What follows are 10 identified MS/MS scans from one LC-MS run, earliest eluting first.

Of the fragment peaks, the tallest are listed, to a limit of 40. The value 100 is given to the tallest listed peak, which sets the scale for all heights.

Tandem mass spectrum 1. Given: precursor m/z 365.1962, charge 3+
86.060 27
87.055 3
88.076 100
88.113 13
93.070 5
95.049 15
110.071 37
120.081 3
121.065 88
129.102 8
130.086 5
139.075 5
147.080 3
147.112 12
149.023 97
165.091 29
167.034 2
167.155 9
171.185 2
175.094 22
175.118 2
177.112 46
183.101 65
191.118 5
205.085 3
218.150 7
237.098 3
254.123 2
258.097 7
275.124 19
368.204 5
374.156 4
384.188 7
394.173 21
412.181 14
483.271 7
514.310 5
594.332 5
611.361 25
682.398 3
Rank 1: HHHAPNRPK, high
Calculated mass: 1092.5689 Da | Mass error: -2.0 ppm | Bonds covered: 5 of 8 | Protein match: Nucleosome assembly protein (A0A5K4F8R8)
Fragment annotation:
86.060 27 n/a
87.055 3 imm N
88.076 100 n/a
88.113 13 n/a
93.070 5 n/a
95.049 15 n/a
110.071 37 imm H
120.081 3 n/a
121.065 88 n/a
129.102 8 y1-H2O
130.086 5 y1-NH3
139.075 5 n/a
147.080 3 n/a
147.112 12 y1
149.023 97 n/a
165.091 29 n/a
167.034 2 n/a
167.155 9 n/a
171.185 2 n/a
175.094 22 n/a
175.118 2 n/a
177.112 46 n/a
183.101 65 n/a
191.118 5 n/a
205.085 3 n/a
218.150 7 n/a
237.098 3 n/a
254.123 2 n/a
258.097 7 n/a
275.124 19 b2
368.204 5 int. PNR
374.156 4 n/a
384.188 7 a3
394.173 21 b3-H2O
412.181 14 b3
483.271 7 n/a
514.310 5 y4
594.332 5 y5-NH3
611.361 25 y5
682.398 3 y6

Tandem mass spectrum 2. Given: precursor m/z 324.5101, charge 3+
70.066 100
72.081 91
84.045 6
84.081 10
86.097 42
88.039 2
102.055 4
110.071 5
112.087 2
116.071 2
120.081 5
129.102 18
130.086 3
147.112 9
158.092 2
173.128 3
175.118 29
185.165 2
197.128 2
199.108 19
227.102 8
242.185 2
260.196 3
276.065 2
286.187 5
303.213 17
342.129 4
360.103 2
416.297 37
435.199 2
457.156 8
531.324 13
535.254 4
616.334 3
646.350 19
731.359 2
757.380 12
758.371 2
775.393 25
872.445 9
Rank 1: VPEDDLKR, high
Calculated mass: 970.5084 Da | Mass error: +0.1 ppm | Bonds covered: 7 of 7 | Protein match: T-complex protein 1 subunit eta (A0A3Q0KPW4)
Fragment annotation:
70.066 100 imm P
72.081 91 imm V
84.045 6 imm E-H2O
84.081 10 imm K-NH3
86.097 42 imm L/I
88.039 2 imm D
102.055 4 imm E
110.071 5 n/a
112.087 2 imm R-NH3
116.071 2 n/a
120.081 5 n/a
129.102 18 n/a
130.086 3 n/a
147.112 9 n/a
158.092 2 y1-NH3
173.128 3 n/a
175.118 29 y1
185.165 2 n/a
197.128 2 b2
199.108 19 int. PE-CO
227.102 8 int. PE
242.185 2 int. LK
260.196 3 n/a
276.065 2 n/a
286.187 5 y2-NH3
303.213 17 y2
342.129 4 int. PED
360.103 2 int. EDD
416.297 37 y3
435.199 2 n/a
457.156 8 int. PEDD
531.324 13 y4
535.254 4 n/a
616.334 3 n/a
646.350 19 y5
731.359 2 n/a
757.380 12 y6-H2O
758.371 2 y6-NH3
775.393 25 y6
872.445 9 y7

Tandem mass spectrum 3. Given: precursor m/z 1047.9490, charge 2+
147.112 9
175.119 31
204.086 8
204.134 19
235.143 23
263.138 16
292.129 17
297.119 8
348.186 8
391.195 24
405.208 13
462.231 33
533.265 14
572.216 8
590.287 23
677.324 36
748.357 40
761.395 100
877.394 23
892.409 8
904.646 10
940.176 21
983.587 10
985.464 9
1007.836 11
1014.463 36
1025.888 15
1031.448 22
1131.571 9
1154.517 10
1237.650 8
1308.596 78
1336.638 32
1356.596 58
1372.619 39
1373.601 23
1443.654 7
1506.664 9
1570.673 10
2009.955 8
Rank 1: VYQAGGM[Oxidation]PGGM[Oxidation]HEASGAGGGSGK, high
Calculated mass: 2093.8895 Da | Mass error: -2.9 ppm | Bonds covered: 13 of 22
Fragment annotation:
147.112 9 y1
175.119 31 n/a
204.086 8 n/a
204.134 19 y2
235.143 23 a2
263.138 16 b2
292.129 17 n/a
297.119 8 n/a
348.186 8 y4
391.195 24 b3
405.208 13 y5
462.231 33 b4
533.265 14 y7
572.216 8 n/a
590.287 23 y8
677.324 36 y9
748.357 40 y10
761.395 100 n/a
877.394 23 b9
892.409 8 n/a
904.646 10 n/a
940.176 21 n/a
983.587 10 n/a
985.464 9 n/a
1007.836 11 n/a
1014.463 36 y12
1025.888 15 n/a
1031.448 22 n/a
1131.571 9 n/a
1154.517 10 y14-CH4SO
1237.650 8 n/a
1308.596 78 y16-CH4SO
1336.638 32 n/a
1356.596 58 n/a
1372.619 39 n/a
1373.601 23 n/a
1443.654 7 n/a
1506.664 9 n/a
1570.673 10 n/a
2009.955 8 n/a

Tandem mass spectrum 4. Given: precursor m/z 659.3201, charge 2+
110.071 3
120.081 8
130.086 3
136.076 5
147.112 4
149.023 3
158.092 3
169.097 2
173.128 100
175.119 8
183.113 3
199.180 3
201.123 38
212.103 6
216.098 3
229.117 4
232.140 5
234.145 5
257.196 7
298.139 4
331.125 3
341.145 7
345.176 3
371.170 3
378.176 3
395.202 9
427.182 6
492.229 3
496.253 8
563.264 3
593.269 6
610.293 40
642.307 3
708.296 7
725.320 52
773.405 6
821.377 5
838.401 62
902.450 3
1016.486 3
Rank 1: FGPNELPAEESK, fairly high
Calculated mass: 1316.6248 Da | Mass error: +0.6 ppm | Bonds covered: 7 of 11
Fragment annotation:
110.071 3 n/a
120.081 8 imm F
130.086 3 y1-NH3
136.076 5 n/a
147.112 4 y1
149.023 3 n/a
158.092 3 n/a
169.097 2 n/a
173.128 100 n/a
175.119 8 n/a
183.113 3 n/a
199.180 3 n/a
201.123 38 n/a
212.103 6 n/a
216.098 3 n/a
229.117 4 n/a
232.140 5 n/a
234.145 5 y2
257.196 7 n/a
298.139 4 n/a
331.125 3 n/a
341.145 7 n/a
345.176 3 y3-H2O
371.170 3 n/a
378.176 3 n/a
395.202 9 n/a
427.182 6 n/a
492.229 3 y4
496.253 8 n/a
563.264 3 y5
593.269 6 n/a
610.293 40 n/a
642.307 3 y6-H2O
708.296 7 n/a
725.320 52 n/a
773.405 6 y7
821.377 5 n/a
838.401 62 n/a
902.450 3 y8
1016.486 3 y9

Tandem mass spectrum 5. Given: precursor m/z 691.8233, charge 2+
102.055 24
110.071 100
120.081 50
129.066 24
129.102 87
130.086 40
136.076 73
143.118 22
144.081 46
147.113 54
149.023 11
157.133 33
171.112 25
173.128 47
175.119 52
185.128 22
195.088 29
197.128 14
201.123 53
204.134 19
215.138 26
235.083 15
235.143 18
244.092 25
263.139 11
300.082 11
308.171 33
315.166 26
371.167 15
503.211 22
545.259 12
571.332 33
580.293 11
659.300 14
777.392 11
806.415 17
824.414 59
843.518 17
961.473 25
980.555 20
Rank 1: GADSDIPFGSTTSK, fairly high
Calculated mass: 1381.6361 Da | Mass error: -3.0 ppm | Bonds covered: 5 of 13
Fragment annotation:
102.055 24 n/a
110.071 100 n/a
120.081 50 imm F
129.066 24 b2
129.102 87 y1-H2O
130.086 40 y1-NH3
136.076 73 n/a
143.118 22 n/a
144.081 46 n/a
147.113 54 y1
149.023 11 n/a
157.133 33 n/a
171.112 25 n/a
173.128 47 n/a
175.119 52 n/a
185.128 22 n/a
195.088 29 n/a
197.128 14 n/a
201.123 53 n/a
204.134 19 n/a
215.138 26 n/a
235.083 15 n/a
235.143 18 n/a
244.092 25 b3
263.139 11 n/a
300.082 11 n/a
308.171 33 n/a
315.166 26 n/a
371.167 15 n/a
503.211 22 n/a
545.259 12 n/a
571.332 33 n/a
580.293 11 y6
659.300 14 n/a
777.392 11 n/a
806.415 17 n/a
824.414 59 y8
843.518 17 n/a
961.473 25 n/a
980.555 20 n/a

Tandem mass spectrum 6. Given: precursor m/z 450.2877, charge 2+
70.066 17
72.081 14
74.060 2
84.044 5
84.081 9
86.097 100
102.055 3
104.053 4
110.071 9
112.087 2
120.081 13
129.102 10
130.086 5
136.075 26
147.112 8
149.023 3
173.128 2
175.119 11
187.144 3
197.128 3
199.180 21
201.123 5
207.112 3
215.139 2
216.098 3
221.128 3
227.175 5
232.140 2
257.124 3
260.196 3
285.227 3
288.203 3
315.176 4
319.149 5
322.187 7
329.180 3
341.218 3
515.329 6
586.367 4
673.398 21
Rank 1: LLSAGLIGR, high
Calculated mass: 898.5600 Da | Mass error: +0.9 ppm | Bonds covered: 5 of 8
Fragment annotation:
70.066 17 n/a
72.081 14 n/a
74.060 2 n/a
84.044 5 n/a
84.081 9 n/a
86.097 100 imm L/I
102.055 3 n/a
104.053 4 n/a
110.071 9 n/a
112.087 2 imm R-NH3
120.081 13 n/a
129.102 10 n/a
130.086 5 n/a
136.075 26 n/a
147.112 8 n/a
149.023 3 n/a
173.128 2 int. LS-CO
175.119 11 y1
187.144 3 n/a
197.128 3 n/a
199.180 21 a2
201.123 5 int. LS
207.112 3 n/a
215.139 2 n/a
216.098 3 int. SAG
221.128 3 n/a
227.175 5 b2
232.140 2 y2
257.124 3 n/a
260.196 3 n/a
285.227 3 n/a
288.203 3 n/a
315.176 4 n/a
319.149 5 n/a
322.187 7 n/a
329.180 3 int. LSAG
341.218 3 int. GLIG
515.329 6 y5
586.367 4 y6
673.398 21 y7

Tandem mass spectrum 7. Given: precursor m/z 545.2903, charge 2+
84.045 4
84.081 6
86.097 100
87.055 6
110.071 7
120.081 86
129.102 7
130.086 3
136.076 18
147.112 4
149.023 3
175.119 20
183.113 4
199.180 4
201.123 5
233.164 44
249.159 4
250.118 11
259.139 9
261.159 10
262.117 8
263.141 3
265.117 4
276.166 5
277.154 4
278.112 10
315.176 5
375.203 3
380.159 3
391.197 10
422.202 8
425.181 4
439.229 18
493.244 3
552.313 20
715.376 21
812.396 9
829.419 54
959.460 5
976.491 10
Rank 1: LFNYLYTR, high
Calculated mass: 1088.5655 Da | Mass error: +0.5 ppm | Bonds covered: 7 of 7 | Protein match: Dolichyl-diphosphooligosaccharide--protein glycosyltransferase subunit 2 (G4LWX4)
Fragment annotation:
84.045 4 n/a
84.081 6 n/a
86.097 100 imm L/I
87.055 6 imm N
110.071 7 n/a
120.081 86 imm F
129.102 7 n/a
130.086 3 n/a
136.076 18 imm Y
147.112 4 n/a
149.023 3 n/a
175.119 20 y1
183.113 4 n/a
199.180 4 n/a
201.123 5 n/a
233.164 44 a2
249.159 4 int. YL-CO
250.118 11 int. NY-CO
259.139 9 y2-NH3
261.159 10 b2
262.117 8 int. FN
263.141 3 n/a
265.117 4 int. YT
276.166 5 y2
277.154 4 int. YL
278.112 10 int. NY
315.176 5 n/a
375.203 3 b3
380.159 3 n/a
391.197 10 int. NYL
422.202 8 y3-NH3
425.181 4 int. FNY
439.229 18 y3
493.244 3 n/a
552.313 20 y4
715.376 21 y5
812.396 9 y6-NH3
829.419 54 y6
959.460 5 y7-NH3
976.491 10 y7

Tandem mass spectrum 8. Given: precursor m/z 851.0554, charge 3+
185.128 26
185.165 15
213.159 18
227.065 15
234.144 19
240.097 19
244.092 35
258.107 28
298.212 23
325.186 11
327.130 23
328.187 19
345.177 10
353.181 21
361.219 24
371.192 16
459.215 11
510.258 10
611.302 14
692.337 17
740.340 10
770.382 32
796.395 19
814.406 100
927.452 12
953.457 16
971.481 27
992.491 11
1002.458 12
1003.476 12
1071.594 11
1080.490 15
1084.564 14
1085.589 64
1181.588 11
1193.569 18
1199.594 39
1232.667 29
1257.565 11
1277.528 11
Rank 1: DQTASELEEYKIQM[Oxidation]EETFESK, fairly high
Calculated mass: 2550.1319 Da | Mass error: +4.9 ppm | Bonds covered: 6 of 20 | Protein match: LTD domain-containing protein (A0A5K4FFR4)
Fragment annotation:
185.128 26 n/a
185.165 15 n/a
213.159 18 n/a
227.065 15 b2-NH3
234.144 19 y2
240.097 19 n/a
244.092 35 b2
258.107 28 n/a
298.212 23 n/a
325.186 11 n/a
327.130 23 b3-H2O
328.187 19 n/a
345.177 10 y3-H2O
353.181 21 n/a
361.219 24 n/a
371.192 16 n/a
459.215 11 n/a
510.258 10 y4
611.302 14 y5
692.337 17 n/a
740.340 10 y6
770.382 32 n/a
796.395 19 n/a
814.406 100 n/a
927.452 12 n/a
953.457 16 n/a
971.481 27 n/a
992.491 11 n/a
1002.458 12 n/a
1003.476 12 n/a
1071.594 11 n/a
1080.490 15 n/a
1084.564 14 n/a
1085.589 64 n/a
1181.588 11 n/a
1193.569 18 y10-CH4SO
1199.594 39 n/a
1232.667 29 n/a
1257.565 11 y10
1277.528 11 n/a

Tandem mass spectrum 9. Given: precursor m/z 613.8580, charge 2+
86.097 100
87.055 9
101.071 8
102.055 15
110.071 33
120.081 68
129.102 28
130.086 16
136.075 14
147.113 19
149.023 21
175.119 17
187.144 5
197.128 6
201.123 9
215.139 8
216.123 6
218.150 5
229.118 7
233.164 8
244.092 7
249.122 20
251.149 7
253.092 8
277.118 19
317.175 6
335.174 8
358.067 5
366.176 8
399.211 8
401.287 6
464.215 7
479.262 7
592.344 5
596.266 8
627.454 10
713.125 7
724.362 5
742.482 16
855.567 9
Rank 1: AGNELDLILIR, fairly high
Calculated mass: 1225.7030 Da | Mass error: -1.3 ppm | Bonds covered: 5 of 10
Fragment annotation:
86.097 100 imm L/I
87.055 9 imm N
101.071 8 a2
102.055 15 imm E
110.071 33 n/a
120.081 68 n/a
129.102 28 n/a
130.086 16 n/a
136.075 14 n/a
147.113 19 n/a
149.023 21 n/a
175.119 17 y1
187.144 5 n/a
197.128 6 n/a
201.123 9 n/a
215.139 8 n/a
216.123 6 n/a
218.150 5 n/a
229.118 7 n/a
233.164 8 n/a
244.092 7 n/a
249.122 20 n/a
251.149 7 n/a
253.092 8 n/a
277.118 19 n/a
317.175 6 n/a
335.174 8 n/a
358.067 5 n/a
366.176 8 n/a
399.211 8 n/a
401.287 6 y3
464.215 7 n/a
479.262 7 n/a
592.344 5 n/a
596.266 8 n/a
627.454 10 y5
713.125 7 n/a
724.362 5 n/a
742.482 16 y6
855.567 9 y7

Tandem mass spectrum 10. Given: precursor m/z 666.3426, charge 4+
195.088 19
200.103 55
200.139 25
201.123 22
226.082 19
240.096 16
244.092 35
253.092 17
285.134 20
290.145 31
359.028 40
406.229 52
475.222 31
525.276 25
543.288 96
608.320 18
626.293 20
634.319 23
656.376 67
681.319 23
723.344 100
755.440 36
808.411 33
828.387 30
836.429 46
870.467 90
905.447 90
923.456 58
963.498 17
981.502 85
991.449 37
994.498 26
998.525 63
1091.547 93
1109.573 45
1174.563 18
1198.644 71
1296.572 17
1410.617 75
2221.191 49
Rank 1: AQQDPPIYHDLSVSLQDVLHGTTK, fairly high
Calculated mass: 2661.3398 Da | Mass error: +0.5 ppm | Bonds covered: 8 of 23 | Protein match: DnaJ homolog subfamily B member 13 (G4VQD2)
Fragment annotation:
195.088 19 n/a
200.103 55 b2
200.139 25 n/a
201.123 22 n/a
226.082 19 n/a
240.096 16 n/a
244.092 35 n/a
253.092 17 n/a
285.134 20 n/a
290.145 31 n/a
359.028 40 n/a
406.229 52 y4
475.222 31 n/a
525.276 25 y5-H2O
543.288 96 y5
608.320 18 int. PPIYH
626.293 20 int. PIYHD
634.319 23 n/a
656.376 67 y6
681.319 23 n/a
723.344 100 int. PPIYHD
755.440 36 y7
808.411 33 n/a
828.387 30 n/a
836.429 46 n/a
870.467 90 y8
905.447 90 n/a
923.456 58 n/a
963.498 17 n/a
981.502 85 y9-NH3
991.449 37 n/a
994.498 26 n/a
998.525 63 y9
1091.547 93 n/a
1109.573 45 n/a
1174.563 18 n/a
1198.644 71 y11
1296.572 17 n/a
1410.617 75 n/a
2221.191 49 n/a

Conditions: The sample was taken from Schistosoma mansoni. Conditions of this sample: material: male head; time: adult, 45 days after mouse infection; sex: male. Cleavage enzyme: trypsin.